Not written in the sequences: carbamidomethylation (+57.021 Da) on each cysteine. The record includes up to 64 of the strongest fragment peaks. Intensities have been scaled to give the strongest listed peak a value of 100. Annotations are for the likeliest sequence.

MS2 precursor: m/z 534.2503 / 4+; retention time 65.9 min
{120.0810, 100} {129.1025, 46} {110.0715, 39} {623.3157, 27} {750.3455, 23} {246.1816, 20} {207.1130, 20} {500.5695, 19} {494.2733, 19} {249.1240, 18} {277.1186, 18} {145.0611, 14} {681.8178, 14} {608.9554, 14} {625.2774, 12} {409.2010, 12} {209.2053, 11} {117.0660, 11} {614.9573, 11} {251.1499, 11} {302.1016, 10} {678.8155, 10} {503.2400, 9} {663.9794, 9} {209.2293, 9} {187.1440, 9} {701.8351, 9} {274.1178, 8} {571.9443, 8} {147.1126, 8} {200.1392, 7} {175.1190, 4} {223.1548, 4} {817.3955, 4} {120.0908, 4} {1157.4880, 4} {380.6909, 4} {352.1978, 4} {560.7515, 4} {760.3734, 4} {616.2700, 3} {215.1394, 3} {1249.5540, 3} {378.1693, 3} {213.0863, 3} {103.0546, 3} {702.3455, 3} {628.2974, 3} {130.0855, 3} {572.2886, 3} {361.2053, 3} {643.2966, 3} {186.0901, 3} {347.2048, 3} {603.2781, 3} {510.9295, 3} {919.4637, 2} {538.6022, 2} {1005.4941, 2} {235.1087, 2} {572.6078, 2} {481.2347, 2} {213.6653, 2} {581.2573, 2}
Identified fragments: 175.12 -> y1, 347.20 -> y3, 494.27 -> y4, 623.32 -> y5, 760.37 -> y6, 380.69 -> y6^2, 817.40 -> y7, 409.20 -> y7^2, 503.24 -> y9^2, 560.75 -> y10^2, 1249.55 -> y11, 625.28 -> y11^2, 681.82 -> y12^2, 750.35 -> y13^2, 500.57 -> y13^3, 571.94 -> y15^3, 614.96 -> y16^3, 663.98 -> y17^3, 145.06 -> b2, 616.27 -> y11-H2O^2, 274.12 -> b3-H2O, 678.82 -> b13-H2O^2, 117.07 -> a2, 187.14 -> internal TI-CO, 207.11 -> internal SF-CO, 215.14 -> internal TI, 223.15 -> internal IH-CO, 235.11 -> internal SF, 249.12 -> internal FE-CO, 251.15 -> internal IH, 277.12 -> internal FE, 352.20 -> internal TIH, 378.17 -> internal FET, 110.07 -> immonium H, 120.08 -> immonium F
Suggested sequence: GSFETIHIQ(deam)DSTGHEFATR
Chance of being right: 0.99
Mods: deamidation on Q9; Formula: C92H136N26O33; Theoretical neutral mass: 2132.9763 Da; Precursor mass error: -2.0 ppm; Intensity explained: 71%; Bond coverage: 14 of 18; Order taken from the database: G1-S2, T5-I6, S11-T12, A17-T18

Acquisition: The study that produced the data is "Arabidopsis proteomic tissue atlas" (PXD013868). Species sampled: Arabidopsis thaliana. Experimental condition: strain: Columbia-0; genotype: wild type. Peptides were generated by digestion with trypsin. Measured on Q Exactive HF (HCD).